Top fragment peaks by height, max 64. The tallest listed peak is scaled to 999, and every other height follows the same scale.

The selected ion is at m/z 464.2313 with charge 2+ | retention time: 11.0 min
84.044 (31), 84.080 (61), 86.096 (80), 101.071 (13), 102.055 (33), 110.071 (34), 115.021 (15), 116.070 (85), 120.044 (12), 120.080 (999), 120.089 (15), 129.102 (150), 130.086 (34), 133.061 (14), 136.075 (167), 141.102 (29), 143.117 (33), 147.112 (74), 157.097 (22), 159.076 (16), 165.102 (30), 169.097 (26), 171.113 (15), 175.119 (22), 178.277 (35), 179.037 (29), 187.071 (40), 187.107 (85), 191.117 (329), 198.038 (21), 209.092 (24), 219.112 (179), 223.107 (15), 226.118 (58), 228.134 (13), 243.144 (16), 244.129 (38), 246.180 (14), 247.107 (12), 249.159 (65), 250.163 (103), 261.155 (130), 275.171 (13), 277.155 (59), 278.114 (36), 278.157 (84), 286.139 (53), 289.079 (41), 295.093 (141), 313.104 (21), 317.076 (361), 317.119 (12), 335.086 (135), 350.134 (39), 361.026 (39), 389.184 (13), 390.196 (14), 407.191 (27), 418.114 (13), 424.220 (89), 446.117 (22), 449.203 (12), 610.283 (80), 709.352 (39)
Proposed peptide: FAVGEYNK (98%)
Modified residues: none; Error: -1.9 ppm; Explained intensity: 60%; Backbone bonds with an ion: 5 of 7; Protein match: Cystatin-C (CST3, P01034); Protein positions: 55-62; Neutral mass: 926.448 Da; Residues the ladder does not order: F1-A2, G4-E5
Annotated peaks: 147.11 (y1) | 261.16 (y2) | 424.22 (y3) | 610.28 (y5) | 709.35 (y6) | 219.11 (b2) | 129.10 (y1-H2O) | 130.09 (y1-NH3) | 243.14 (y2-H2O) | 244.13 (y2-NH3) | 407.19 (y3-NH3) | 191.12 (a2) | 143.12 (int(AV-CO)) | 157.10 (int(VG)) | 159.08 (int(GE-CO)) | 171.11 (int(AV)) | 187.07 (int(GE)) | 228.13 (int(AVG)) | 278.11 (int(YN)) | 286.14 (int(VGE)) | 350.13 (int(GEY)) | 449.20 (int(VGEY)) | 84.04 (immonium E-H2O) | 84.08 (immonium K-NH3) | 102.06 (immonium E) | 120.08 (immonium F) | 136.08 (immonium Y)

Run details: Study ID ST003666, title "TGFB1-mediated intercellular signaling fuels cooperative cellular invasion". Sampled organism(s): Homo sapiens. Conditions of this sample: material: conditioned medium; strain: follower subpopulation. Digested with trypsin. How were the spectra acquired? On Thermo Orbitrap Fusion Lumos Tribrid, using HCD.